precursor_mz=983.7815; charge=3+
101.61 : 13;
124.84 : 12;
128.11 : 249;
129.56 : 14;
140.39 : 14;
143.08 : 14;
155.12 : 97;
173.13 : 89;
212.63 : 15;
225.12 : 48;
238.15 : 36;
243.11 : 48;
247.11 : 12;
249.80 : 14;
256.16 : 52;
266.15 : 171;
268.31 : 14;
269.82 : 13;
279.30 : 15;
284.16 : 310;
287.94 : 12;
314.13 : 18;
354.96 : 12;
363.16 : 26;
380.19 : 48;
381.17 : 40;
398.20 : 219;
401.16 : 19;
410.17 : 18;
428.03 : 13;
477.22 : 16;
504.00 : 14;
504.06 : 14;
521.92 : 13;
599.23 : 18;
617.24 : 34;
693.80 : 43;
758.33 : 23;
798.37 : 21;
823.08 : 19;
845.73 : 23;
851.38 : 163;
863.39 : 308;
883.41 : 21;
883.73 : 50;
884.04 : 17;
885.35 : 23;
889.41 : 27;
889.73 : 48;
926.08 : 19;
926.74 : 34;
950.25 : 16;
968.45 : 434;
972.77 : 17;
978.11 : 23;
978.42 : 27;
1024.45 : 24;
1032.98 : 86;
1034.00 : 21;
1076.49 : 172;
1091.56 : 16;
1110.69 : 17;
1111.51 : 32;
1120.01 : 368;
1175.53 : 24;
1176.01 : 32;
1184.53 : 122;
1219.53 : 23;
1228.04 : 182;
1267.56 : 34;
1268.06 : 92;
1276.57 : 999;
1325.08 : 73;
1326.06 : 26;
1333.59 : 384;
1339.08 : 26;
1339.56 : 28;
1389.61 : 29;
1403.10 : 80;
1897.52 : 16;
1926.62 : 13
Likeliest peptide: [+42.0106]-LQNPSESSEPIPLESREEYMNGMNR (prob. 99%)
PTMs: acetylation on the N-terminus; Molecular formula: C122H193N35O46S2; Theoretical neutral mass: 2948.3280 Da; Error: -1.8 ppm; Share of listed intensity explained: 81%; Bond coverage: 13 of 24; From protein: Alpha-S1-casein (CSN1S1, P47710); Organism: Homo sapiens; Order not fixed by the main ion series: L1-Q2, S8-P10, P12-L13, S15-E17, Y19-N21, G22-R25
Annotation: 128.11 a1 | 243.11 internal-QN | 256.16 a2 | 266.15 b2-H2O | 284.16 b2 | 314.13 internal-PSE | 380.19 b3-H2O | 381.17 b3-NH3 | 398.20 b3 | 401.16 internal-PSES | 477.22 y4 | 617.24 internal-PSESSE | 693.80 y11 2+ | 758.33 y12 2+ | 798.37 b7 | 851.38 y22 3+ | 863.39 y14 2+ | 885.35 y7 | 968.45 b17 2+ | 978.11 precursor-NH3 3+ | 1024.45 y17-NH3 2+ | 1032.98 b18 2+ | 1076.49 y18 2+ | 1111.51 b10 | 1120.01 y19 2+ | 1175.53 y20-H2O 2+ | 1176.01 y20-NH3 2+ | 1184.53 y20 2+ | 1219.53 y21-NH3 2+ | 1228.04 y21 2+ | 1267.56 y22-H2O 2+ | 1268.06 y22-NH3 2+ | 1276.57 y22 2+ | 1325.08 y23-NH3 2+ | 1333.59 y23 2+

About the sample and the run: Species of origin: Homo sapiens. Proteins were cut into peptides with trypsin. Tandem mass spectra were obtained by HCD.